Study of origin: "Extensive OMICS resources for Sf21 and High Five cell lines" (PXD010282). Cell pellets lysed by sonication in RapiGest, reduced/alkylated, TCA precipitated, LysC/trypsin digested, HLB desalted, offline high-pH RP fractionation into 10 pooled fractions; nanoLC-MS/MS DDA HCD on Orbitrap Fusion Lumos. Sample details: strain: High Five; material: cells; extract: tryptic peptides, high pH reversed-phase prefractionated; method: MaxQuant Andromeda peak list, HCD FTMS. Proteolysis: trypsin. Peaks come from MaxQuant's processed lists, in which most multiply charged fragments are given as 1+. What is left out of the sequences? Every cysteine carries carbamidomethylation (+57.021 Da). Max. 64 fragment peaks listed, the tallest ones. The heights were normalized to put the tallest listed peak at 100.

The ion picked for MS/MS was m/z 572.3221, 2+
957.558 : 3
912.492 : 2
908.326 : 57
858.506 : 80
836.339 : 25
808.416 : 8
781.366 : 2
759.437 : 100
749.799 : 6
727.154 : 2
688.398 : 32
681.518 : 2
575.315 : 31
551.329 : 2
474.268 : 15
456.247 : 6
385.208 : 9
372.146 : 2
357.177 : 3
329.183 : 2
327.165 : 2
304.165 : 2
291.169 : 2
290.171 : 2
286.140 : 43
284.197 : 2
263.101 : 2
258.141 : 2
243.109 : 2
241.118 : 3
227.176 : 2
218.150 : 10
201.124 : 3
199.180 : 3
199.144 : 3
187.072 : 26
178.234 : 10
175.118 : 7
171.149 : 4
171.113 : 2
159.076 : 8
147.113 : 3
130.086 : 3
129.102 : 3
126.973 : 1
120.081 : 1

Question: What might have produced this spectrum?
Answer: DAVVAITGIER
How sure: confident

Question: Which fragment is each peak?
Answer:
a2	159.076
int AV	171.113
int VV-CO	171.149
y1	175.118
b2	187.072
int VV	199.144
a3	258.141
int VAI	284.197
b3	286.140
y2	304.165
b4	385.208
b5	456.247
y4	474.268
y5	575.315
y6	688.398
y7	759.437
y8	858.506

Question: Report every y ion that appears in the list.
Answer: y1, y2, y4, y5, y6, y7 and y8.